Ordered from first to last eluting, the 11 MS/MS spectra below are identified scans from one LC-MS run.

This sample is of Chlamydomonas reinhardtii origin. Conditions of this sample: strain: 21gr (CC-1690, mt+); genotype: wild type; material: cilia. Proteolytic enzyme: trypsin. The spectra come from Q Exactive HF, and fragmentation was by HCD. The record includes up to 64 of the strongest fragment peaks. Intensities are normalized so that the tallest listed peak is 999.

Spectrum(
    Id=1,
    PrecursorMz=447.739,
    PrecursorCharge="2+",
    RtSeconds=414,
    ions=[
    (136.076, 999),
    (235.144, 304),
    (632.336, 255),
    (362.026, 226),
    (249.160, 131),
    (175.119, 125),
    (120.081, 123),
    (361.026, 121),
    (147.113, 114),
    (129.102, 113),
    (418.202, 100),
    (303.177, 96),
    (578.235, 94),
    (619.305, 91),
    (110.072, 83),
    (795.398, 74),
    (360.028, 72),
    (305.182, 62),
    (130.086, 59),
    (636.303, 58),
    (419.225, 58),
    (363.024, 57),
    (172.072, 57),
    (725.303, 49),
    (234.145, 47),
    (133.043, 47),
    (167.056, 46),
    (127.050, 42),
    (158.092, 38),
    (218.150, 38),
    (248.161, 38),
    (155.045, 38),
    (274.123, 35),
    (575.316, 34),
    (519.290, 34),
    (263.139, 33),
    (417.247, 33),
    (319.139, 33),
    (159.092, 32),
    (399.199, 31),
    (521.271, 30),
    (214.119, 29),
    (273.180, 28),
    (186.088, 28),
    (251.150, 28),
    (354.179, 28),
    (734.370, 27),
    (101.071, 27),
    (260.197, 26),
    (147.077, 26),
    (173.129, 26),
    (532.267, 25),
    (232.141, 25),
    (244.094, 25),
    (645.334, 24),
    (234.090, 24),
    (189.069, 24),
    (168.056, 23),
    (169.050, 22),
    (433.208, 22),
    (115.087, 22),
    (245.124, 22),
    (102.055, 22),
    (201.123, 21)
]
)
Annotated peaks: y1 +K (147.113); y2 +S (234.145); y3 +A (305.182); y4 +N (419.225); y6 +GV (575.316); y7 +G (632.336); y8 +Y (795.398); b2 +VY (263.139); y1-H2O (129.102); y1-NH3 (130.086); a2 (235.144); internal NA-CO (158.092); internal NA (186.088); internal VN (214.119); imm. Y (136.076)
Call: VYGGVNASK (confidence 0.99)
Calculated monoisotopic mass: 893.4607 Da; Matched intensity: 48%; Residues whose order the peaks leave open: G4-V5

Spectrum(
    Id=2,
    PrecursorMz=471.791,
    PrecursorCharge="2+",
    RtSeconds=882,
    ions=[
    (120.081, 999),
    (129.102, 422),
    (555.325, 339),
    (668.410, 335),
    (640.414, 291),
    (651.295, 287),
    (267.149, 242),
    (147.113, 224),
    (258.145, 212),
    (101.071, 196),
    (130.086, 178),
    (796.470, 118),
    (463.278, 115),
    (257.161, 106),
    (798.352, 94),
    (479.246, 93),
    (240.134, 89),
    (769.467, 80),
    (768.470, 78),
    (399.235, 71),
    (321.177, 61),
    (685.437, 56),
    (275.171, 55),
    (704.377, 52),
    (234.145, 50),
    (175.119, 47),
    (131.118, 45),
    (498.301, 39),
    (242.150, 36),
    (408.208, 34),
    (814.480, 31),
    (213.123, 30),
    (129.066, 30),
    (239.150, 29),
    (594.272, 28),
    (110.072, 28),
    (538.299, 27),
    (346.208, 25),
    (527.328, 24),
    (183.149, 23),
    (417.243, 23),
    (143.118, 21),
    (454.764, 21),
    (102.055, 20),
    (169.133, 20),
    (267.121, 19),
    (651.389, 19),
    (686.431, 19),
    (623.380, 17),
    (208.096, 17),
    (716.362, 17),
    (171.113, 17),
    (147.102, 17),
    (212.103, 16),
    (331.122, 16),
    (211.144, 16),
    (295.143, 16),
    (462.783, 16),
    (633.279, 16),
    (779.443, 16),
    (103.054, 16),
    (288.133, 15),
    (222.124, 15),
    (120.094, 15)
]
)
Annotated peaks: y1 +K (147.113); y2 +Q (275.171); b3 +RLE (399.235); b4 +V (498.301); b5 +G (555.325); b6 +L (668.410); b7 +Q (796.470); y1-H2O (129.102); y1-NH3 (130.086); y2-H2O (257.161); y2-NH3 (258.145); b5-NH3 (538.299); b6-NH3 (651.389); b7-NH3 (779.443); a5 (527.328); a6 (640.414); a7 (768.470); p-H2O^2 (462.783); p-NH3^2 (463.278); imm. Q (101.071); imm. E (102.055)
Call: RLEVGLQK (confidence 0.99)
Calculated monoisotopic mass: 941.5658 Da; Matched intensity: 51%; Residues whose order the peaks leave open: R1-E3

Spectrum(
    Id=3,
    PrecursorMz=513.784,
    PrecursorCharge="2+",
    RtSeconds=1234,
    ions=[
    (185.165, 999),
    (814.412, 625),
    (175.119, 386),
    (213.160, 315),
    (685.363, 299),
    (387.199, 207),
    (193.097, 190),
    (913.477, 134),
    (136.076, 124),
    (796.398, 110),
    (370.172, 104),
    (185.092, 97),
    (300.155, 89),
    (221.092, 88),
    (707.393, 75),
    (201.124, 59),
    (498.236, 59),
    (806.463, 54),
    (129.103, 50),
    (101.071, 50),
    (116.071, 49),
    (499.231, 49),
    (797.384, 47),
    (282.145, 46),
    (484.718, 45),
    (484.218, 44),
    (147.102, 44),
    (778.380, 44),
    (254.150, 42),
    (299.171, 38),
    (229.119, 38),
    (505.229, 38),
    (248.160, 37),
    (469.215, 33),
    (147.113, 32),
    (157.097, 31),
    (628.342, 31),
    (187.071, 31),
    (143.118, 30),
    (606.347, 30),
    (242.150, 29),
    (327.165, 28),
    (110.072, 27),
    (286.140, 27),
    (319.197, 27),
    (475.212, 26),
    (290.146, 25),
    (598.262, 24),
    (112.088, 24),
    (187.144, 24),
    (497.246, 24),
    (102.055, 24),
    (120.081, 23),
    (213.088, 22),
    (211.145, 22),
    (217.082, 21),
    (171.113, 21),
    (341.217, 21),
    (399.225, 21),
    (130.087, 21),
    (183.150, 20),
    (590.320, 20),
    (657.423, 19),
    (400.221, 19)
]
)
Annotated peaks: y1 +R (175.119); y2 +D (290.146); y3 +P (387.199); y5 +IQ (628.342); y6 +G (685.363); y7 +E (814.412); y8 +V (913.477); b2 +IV (213.160); b4 +EG (399.225); y3-NH3 (370.172); y4-H2O (497.246); y4-NH3 (498.236); y7-H2O (796.398); y7-NH3 (797.384); a2 (185.165); internal GI-CO (143.118); internal GI (171.113); internal PD-CO (185.092); internal EG (187.071); internal VE-CO (201.124); internal PD (213.088); internal VE (229.119); internal IQ (242.150); internal EGI-H2O (282.145); internal VEG (286.140); internal GIQ (299.171); internal EGI (300.155); imm. Q (101.071); imm. E (102.055); imm. R-NH3 (112.088)
Call: IVEGIQPDR (confidence 0.99)
Calculated monoisotopic mass: 1025.5506 Da; Matched intensity: 74%; Residues whose order the peaks leave open: I5-Q6

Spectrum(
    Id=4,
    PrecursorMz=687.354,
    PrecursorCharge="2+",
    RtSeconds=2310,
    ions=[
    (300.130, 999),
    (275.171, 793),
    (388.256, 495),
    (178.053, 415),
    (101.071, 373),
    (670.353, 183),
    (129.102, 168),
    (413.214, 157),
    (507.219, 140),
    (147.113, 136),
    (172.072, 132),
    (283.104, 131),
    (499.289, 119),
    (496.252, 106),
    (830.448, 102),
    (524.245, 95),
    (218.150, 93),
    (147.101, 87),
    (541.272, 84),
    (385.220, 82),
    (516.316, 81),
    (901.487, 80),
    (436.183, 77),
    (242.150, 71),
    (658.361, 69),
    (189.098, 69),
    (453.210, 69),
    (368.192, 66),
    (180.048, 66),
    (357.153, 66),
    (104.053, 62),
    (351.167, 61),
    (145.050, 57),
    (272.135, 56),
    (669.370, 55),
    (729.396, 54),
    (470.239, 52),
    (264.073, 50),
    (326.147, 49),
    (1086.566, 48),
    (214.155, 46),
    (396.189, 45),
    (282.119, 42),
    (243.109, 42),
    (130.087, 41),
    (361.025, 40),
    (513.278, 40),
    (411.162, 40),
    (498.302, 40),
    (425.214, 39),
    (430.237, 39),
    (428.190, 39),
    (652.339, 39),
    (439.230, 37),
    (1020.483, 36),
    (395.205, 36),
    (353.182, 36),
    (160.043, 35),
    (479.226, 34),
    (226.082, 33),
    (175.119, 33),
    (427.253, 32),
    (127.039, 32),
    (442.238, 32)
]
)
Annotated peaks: y1 +R (175.119); y8 (658.361); y9 +A (729.396); y10 +T (830.448); y11 +A (901.487); y14 +GGA (1086.566); y6-NH3 (513.278); y11-H2O^2 (442.238); a2 (129.102); imm. M (104.053)
Call: GVMGGAATAGAGVAAGR (confidence 0.90)
Calculated monoisotopic mass: 1372.6881 Da; Matched intensity: 10%; Residues whose order the peaks leave open: G1-M3, G4-A6, G10-G16

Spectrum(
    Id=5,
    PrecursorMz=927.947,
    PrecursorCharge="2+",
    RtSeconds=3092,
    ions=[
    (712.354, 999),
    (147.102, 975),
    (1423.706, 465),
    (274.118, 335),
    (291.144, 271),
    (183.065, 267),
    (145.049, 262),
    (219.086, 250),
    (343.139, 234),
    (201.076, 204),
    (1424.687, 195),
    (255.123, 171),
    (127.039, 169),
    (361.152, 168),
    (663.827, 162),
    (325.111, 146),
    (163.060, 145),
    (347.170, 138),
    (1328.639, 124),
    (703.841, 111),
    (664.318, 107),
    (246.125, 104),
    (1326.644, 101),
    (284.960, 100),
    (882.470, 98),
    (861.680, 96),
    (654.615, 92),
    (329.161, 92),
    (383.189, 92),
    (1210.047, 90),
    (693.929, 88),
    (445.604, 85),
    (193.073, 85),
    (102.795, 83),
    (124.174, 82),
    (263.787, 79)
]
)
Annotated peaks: y7 (882.470); y11 (1326.644); y11^2 (663.827); y12 +P (1423.706); y12^2 (712.354); b2 +SW (274.118); b3 +S (361.152); y12-NH3^2 (703.841); b3-H2O (343.139); a2 (246.125)
Call: SWSAPPMESPRPEQQK (confidence 0.90)
Calculated monoisotopic mass: 1853.8730 Da; Matched intensity: 38%; Residues whose order the peaks leave open: S1-W2, P6-S9, P10-K16

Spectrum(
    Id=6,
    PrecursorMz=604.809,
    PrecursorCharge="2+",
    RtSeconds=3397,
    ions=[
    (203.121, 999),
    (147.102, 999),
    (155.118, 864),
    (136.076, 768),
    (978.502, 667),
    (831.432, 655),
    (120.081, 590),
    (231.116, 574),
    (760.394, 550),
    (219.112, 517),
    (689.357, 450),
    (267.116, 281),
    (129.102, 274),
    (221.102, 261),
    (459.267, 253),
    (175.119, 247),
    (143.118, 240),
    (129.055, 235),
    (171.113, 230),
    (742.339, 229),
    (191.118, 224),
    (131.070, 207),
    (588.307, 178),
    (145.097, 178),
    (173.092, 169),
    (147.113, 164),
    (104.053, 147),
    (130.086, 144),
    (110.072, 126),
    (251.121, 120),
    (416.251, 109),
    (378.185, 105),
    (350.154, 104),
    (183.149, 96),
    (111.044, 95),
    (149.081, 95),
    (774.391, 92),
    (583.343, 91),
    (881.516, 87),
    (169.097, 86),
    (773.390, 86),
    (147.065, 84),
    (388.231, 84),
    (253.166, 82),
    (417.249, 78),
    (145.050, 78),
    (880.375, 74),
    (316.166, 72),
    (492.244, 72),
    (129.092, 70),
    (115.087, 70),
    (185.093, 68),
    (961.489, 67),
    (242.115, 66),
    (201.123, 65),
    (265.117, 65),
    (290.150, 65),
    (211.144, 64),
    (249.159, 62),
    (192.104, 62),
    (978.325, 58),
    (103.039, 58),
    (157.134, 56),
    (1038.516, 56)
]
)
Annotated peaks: y1 +R (175.119); y4 +GGV (388.231); y5 +A (459.267); y6 +E (588.307); y7 +T (689.357); y8 +A (760.394); y9 +A (831.432); y10 +F (978.502); b2 +VM (231.116); b3 +F (378.185); a2 (203.121); internal FAA (290.150); internal MFA (350.154); imm. M (104.053); imm. F (120.081)
Call: VMFAATEAGGVR (confidence 0.99)
Calculated monoisotopic mass: 1207.6019 Da; Matched intensity: 40%; Residues whose order the peaks leave open: V1-M2, G9-V11

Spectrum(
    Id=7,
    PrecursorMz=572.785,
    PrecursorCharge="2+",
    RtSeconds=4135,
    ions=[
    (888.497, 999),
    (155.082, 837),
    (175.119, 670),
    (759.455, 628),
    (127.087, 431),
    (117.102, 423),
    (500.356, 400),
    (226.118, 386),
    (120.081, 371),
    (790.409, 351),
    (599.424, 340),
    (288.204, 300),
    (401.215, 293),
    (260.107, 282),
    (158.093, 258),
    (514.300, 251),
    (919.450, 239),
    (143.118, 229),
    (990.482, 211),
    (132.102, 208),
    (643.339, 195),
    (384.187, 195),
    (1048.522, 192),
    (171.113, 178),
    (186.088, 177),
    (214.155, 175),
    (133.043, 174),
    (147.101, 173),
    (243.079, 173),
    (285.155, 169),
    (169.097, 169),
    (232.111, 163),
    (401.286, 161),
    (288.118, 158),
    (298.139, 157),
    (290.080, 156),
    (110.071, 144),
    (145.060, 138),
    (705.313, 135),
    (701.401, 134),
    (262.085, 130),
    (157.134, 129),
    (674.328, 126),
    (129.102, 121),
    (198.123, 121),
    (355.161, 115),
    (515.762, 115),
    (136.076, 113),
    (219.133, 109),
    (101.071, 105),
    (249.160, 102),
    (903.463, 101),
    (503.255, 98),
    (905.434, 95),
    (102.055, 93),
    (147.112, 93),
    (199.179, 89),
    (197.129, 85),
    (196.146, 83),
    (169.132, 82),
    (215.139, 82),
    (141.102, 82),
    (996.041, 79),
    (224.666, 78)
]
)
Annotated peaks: y1 +R (175.119); y3 +PE (401.215); y4 +L (514.300); y5 +E (643.339); y6 +F (790.409); y7 +E (919.450); y8 +A (990.482); b2 +GP (155.082); b3 +A (226.118); b4 +E (355.161); y1-NH3 (158.093); y3-NH3 (384.187); a2 (127.087); a3 (198.123); internal PAE (298.139); imm. E (102.055); imm. F (120.081)
Call: GPAEFELPER (confidence 0.99)
Calculated monoisotopic mass: 1143.5560 Da; Matched intensity: 37%; Residues whose order the peaks leave open: G1-P2, P8-E9

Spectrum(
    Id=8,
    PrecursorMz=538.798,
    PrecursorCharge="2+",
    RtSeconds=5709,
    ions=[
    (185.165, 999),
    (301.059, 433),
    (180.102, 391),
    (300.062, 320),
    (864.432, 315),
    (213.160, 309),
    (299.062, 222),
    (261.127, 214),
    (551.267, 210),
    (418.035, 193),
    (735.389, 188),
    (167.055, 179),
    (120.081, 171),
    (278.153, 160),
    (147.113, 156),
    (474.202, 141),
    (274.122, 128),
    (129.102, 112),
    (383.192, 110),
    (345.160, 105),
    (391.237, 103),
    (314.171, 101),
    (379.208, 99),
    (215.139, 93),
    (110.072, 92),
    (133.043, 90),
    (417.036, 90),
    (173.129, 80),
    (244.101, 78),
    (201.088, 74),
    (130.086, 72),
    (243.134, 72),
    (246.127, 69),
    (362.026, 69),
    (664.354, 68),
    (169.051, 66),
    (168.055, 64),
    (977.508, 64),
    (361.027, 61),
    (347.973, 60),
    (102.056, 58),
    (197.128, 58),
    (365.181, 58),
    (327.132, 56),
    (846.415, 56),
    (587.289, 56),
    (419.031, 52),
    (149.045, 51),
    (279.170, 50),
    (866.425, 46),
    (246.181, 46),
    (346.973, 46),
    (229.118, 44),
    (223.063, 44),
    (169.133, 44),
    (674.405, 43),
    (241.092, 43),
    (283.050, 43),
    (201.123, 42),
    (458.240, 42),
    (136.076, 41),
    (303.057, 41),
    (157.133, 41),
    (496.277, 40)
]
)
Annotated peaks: y1 +K (147.113); y2 +M (278.153); y3 +I (391.237); y4 +C(+57.02) (551.267); y5 +I (664.354); y6 +A (735.389); y7 +E (864.432); y8 +L (977.508); b2 +VL (213.160); y1-H2O (129.102); y1-NH3 (130.086); y2-NH3 (261.127); y7-H2O (846.415); a2 (185.165); internal LEA (314.171); internal AIC(+57.02) (345.160); internal AIC(+57.02)I (458.240); internal EAIC(+57.02) (474.202); imm. E (102.056); imm. C(cam) (133.043)
Call: VLEAIC(+57.02)IMK (confidence 0.99)
Calculated monoisotopic mass: 1075.5770 Da; Matched intensity: 46%; Residues whose order the peaks leave open: none

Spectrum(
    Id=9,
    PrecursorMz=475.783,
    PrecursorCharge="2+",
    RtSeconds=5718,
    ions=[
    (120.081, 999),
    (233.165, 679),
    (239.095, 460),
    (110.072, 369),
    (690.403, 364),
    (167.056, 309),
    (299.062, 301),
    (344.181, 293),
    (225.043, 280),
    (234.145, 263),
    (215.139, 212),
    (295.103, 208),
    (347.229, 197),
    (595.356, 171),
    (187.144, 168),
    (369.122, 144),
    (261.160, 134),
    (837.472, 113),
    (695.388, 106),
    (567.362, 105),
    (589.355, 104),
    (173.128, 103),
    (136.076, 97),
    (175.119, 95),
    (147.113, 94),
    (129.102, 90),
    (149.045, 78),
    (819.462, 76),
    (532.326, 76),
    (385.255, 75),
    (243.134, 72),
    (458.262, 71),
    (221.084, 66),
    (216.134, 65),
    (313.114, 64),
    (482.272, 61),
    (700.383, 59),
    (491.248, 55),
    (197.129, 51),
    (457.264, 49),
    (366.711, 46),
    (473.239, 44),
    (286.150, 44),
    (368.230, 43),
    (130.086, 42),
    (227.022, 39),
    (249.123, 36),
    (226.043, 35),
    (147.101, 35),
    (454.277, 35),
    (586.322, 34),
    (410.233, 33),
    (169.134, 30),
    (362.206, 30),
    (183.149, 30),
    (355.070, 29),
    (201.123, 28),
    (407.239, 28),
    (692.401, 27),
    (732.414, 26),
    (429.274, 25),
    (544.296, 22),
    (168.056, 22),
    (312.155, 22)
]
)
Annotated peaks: y1 +K (147.113); y2 +S (234.145); y3 +I (347.229); y5 +IE (589.355); y6 +T (690.403); y7 +F (837.472); b2 +LF (261.160); b3 +T (362.206); y1-H2O (129.102); y1-NH3 (130.086); y2-H2O (216.134); y4-H2O (458.262); y7-H2O (819.462); y7-H2O^2 (410.233); b5-H2O (586.322); a2 (233.165); internal IS-CO (173.128); internal TI-CO (187.144); internal TI-H2O (197.129); internal IS (201.123); internal TI (215.139); internal IE (243.134); internal FT (249.123); internal TIE (344.181); internal TIEI (457.264); internal FTIE (491.248); imm. F (120.081)
Call: LFTIEISK (confidence 0.99)
Calculated monoisotopic mass: 949.5484 Da; Matched intensity: 55%; Residues whose order the peaks leave open: I4-E5

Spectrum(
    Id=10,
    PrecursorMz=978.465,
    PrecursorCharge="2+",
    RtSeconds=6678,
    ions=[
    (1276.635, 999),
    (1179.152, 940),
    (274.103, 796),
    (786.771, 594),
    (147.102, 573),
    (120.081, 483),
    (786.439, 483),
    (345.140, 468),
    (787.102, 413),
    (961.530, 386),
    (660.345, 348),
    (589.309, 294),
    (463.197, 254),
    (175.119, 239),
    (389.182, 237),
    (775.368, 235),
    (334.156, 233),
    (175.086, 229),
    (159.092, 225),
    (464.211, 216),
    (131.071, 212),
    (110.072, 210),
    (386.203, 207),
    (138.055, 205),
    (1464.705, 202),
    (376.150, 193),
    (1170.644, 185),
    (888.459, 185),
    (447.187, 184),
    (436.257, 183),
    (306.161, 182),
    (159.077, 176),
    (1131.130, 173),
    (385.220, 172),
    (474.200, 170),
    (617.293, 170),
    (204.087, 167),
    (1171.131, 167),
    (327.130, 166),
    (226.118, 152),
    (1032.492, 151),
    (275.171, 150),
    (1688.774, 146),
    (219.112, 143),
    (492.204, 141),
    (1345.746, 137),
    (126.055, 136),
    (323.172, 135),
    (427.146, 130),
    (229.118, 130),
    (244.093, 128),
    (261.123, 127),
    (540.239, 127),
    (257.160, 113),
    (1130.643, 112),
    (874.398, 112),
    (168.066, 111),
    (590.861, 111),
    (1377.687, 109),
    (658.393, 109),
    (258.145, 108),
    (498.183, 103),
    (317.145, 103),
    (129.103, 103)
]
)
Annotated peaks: y2 +QK (275.171); y4 +WQ (589.309); y5 +A (660.345); y6 +D (775.368); y7 +L (888.459); y10 +PYQ (1276.635); y11 +T (1377.687); y12 +S (1464.705); b2 +TG (159.077); b3 +D (274.103); b4 +A (345.140); b5 +F (492.204); y1-H2O (129.103); y2-H2O (257.160); y2-NH3 (258.145); y3-H2O (385.220); y3-NH3 (386.203); b4-H2O (327.130); b5-H2O (474.200); a4 (317.145); a5 (464.211); internal GDA (244.093); internal PYQ (389.182); internal PYQLD (617.293); imm. F (120.081); imm. W (159.092)
Call: TGDAFSTPYQLDAWQQK (confidence 0.99)
Calculated monoisotopic mass: 1954.9061 Da; Matched intensity: 44%; Residues whose order the peaks leave open: T1-G2, P8-Q10, W14-Q15, Q16-K17

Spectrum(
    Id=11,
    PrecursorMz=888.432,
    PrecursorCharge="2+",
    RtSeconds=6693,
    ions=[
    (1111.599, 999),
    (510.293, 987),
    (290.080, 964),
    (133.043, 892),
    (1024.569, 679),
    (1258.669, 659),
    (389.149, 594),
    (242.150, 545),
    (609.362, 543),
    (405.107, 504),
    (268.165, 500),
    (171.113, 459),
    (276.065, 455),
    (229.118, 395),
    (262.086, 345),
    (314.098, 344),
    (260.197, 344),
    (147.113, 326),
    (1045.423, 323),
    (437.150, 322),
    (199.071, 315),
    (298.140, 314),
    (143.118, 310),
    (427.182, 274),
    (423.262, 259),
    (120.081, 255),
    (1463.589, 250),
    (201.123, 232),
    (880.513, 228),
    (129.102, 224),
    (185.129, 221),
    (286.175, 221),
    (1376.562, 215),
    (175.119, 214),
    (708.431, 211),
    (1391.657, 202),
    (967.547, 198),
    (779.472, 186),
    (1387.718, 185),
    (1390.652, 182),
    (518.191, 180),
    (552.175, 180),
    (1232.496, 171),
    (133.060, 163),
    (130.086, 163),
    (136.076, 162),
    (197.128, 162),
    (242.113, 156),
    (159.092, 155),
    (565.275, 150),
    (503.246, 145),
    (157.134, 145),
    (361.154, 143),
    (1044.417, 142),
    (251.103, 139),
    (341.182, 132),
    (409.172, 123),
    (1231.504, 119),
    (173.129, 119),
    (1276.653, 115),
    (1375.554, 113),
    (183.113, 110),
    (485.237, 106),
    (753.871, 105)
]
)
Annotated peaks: y1 +K (147.113); y2 +L (260.197); y3 +Y (423.262); y4 +S (510.293); y5 +V (609.362); y6 +V (708.431); y7 +A (779.472); y8 +T (880.513); y9 +S (967.547); y10 +G (1024.569); y11 +S (1111.599); y12 +F (1258.669); y13 +E (1387.718); b2 +ID (229.118); b3 +C(+57.02) (389.149); b4 +E (518.191); y1-H2O (129.102); y1-NH3 (130.086); a2 (201.123); a3 (361.154); internal AV-CO (143.118); internal AV (171.113); internal SY (251.103); internal C(+57.02)E-CO (262.086); internal VVS-H2O (268.165); internal DC(+57.02) (276.065); internal VVS (286.175); internal C(+57.02)E (290.080); internal DC(+57.02)E (405.107); internal C(+57.02)EF (437.150); internal DC(+57.02)EF (552.175); imm. F (120.081); imm. C(cam) (133.043); imm. Y (136.076)
Call: IDC(+57.02)EFSGSTAVVSYLK (confidence 0.99)
Calculated monoisotopic mass: 1774.8448 Da; Matched intensity: 70%; Residues whose order the peaks leave open: I1-D2